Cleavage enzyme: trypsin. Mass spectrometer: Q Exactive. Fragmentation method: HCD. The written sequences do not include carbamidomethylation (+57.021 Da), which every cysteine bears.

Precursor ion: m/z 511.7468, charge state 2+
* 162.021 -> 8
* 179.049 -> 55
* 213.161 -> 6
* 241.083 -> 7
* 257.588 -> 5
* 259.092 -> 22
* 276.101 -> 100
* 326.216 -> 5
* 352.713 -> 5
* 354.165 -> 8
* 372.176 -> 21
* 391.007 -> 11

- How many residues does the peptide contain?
  Residue count: 8.

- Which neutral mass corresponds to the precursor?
  (m/z − 1.00728) × 2 = 1021.479 Da.

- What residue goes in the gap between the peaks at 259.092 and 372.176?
  Observed difference: 113.084. Matching residue: leucine or isoleucine (L/I). Residue mass: 113.084.

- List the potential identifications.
  EEIVYLPC - 98%

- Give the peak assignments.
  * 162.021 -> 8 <n/a>
* 179.049 -> 55 <y1>
* 213.161 -> 6 <internal IV>
* 241.083 -> 7 <b2-H2O>
* 257.588 -> 5 <n/a>
* 259.092 -> 22 <b2>
* 276.101 -> 100 <y2>
* 326.216 -> 5 <n/a>
* 352.713 -> 5 <n/a>
* 354.165 -> 8 <b3-H2O>
* 372.176 -> 21 <b3>
* 391.007 -> 11 <n/a>

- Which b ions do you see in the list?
  b2 and b3.

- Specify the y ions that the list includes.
  y1 and y2.

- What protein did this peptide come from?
  Methanethiol oxidase (SELENBP1, Q13228), residues 24 to 31.